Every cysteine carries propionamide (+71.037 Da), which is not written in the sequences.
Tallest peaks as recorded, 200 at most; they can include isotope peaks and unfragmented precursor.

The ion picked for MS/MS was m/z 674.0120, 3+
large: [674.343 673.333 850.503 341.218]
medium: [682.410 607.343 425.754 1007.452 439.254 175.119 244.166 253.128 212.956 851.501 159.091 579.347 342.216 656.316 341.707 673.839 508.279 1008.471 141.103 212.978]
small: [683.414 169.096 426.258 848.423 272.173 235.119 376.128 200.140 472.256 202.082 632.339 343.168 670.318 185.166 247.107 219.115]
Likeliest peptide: SNCKPSTFAYPAPLEVPK (confidence 90%)
Mass error: +0.3 ppm; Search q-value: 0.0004; Observed mass: 2019.014 Da; Residues whose order the peaks leave open: S1-N2, K4-A9, P11-A12, P13-V16, P17-K18
Fragment assignments: 244.166 (y_2) | 682.410 (y_6) | 341.707 (y_6^2) | 850.503 (y_8) | 425.754 (y_8^2) | 202.082 (b_2) | 376.128 (b_3) | 1007.452 (b_9) | 607.343 (y_11-H2O^2) | 141.103 (internal PA-CO) | 169.096 (internal PA) | 439.254 (internal PLEV) | 508.279 (internal PAPLE) | 426.258 (y_8^2+i) | 683.414 (y_6+i) | 851.501 (y_8+i)

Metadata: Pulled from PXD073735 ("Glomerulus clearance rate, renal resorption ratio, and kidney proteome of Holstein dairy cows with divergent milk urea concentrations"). Sample: Bos taurus. Sample conditions: strain: German Holstein; material: kidney cortex and medulla; medium: total mixed ration, 15% crude protein. The digestion used trypsin. Spectra from Q Exactive HF.